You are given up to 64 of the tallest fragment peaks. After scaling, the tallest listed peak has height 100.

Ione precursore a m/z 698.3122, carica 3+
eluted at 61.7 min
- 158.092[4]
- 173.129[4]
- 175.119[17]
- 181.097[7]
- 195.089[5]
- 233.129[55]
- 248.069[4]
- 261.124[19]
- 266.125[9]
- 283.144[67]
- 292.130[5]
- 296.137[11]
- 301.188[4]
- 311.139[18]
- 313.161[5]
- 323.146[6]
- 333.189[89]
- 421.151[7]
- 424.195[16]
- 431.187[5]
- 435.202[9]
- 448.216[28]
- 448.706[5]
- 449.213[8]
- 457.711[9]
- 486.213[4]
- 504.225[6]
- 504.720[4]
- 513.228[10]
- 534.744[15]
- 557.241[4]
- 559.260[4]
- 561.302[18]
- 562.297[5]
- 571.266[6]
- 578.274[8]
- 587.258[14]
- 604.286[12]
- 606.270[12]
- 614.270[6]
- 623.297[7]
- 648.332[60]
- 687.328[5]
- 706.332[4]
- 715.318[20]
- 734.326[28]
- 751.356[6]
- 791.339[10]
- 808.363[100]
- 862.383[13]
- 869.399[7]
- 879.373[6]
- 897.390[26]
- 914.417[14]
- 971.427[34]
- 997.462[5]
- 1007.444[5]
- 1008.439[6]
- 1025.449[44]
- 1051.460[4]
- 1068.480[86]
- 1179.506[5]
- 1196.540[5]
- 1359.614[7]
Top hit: YFTGHQYQPYC(+57.02)SIDGTR, 99%
PTMs: carbamidomethylation on C11; Molecular formula: C93H129N25O29S; Mass error: +1.9 ppm; Intensity explained: 84%; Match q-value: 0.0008; Measured neutral mass: 2091.915 Da; Peptide ends: one end was not made by the enzyme; Residues whose order the peaks leave open: Y1-F2, T3-H5, G15-T16
Fragment matches: 175.119 y(1) | 333.189 y(3) | 448.216 y(4) | 561.302 y(5) | 648.332 y(6) | 808.363 y(7) | 971.427 y(8) | 486.213 y(8)++ | 1068.480 y(9) | 534.744 y(9)++ | 1196.540 y(10) | 1359.614 y(11) | 311.139 b(2) | 606.270 b(5) | 734.326 b(6) | 897.390 b(7) | 1025.449 b(8) | 513.228 b(8)++ | 158.092 y(1)-NH3 | 431.187 y(4)-NH3 | 791.339 y(7)-NH3 | 1051.460 y(9)-NH3 | 1179.506 y(10)-NH3 | 879.373 b(7)-H2O | 1007.444 b(8)-H2O | 504.225 b(8)-H2O++ | 504.720 b(8)-NH3++ | 283.144 a(2) | 578.274 a(5) | 706.332 a(6) | 869.399 a(7) | 195.089 internal GH | 233.129 internal PY-CO | 248.069 internal C(+57.02)S | 261.124 internal PY | 266.125 internal HQ | 292.130 internal QY | 296.137 internal TGH | 323.146 internal GHQ | 421.151 internal PYC(+57.02) | 424.195 internal TGHQ | 1008.439 b(8)-H2O iso1

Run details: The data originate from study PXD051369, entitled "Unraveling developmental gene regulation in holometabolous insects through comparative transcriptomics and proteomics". The biological source of the sample is Bombyx mori. The sample: material: whole animal; time: egg, freshly laid (white); stage: egg. Proteins were digested with trypsin. Spectra were recorded on Orbitrap Exploris 480 using HCD fragmentation.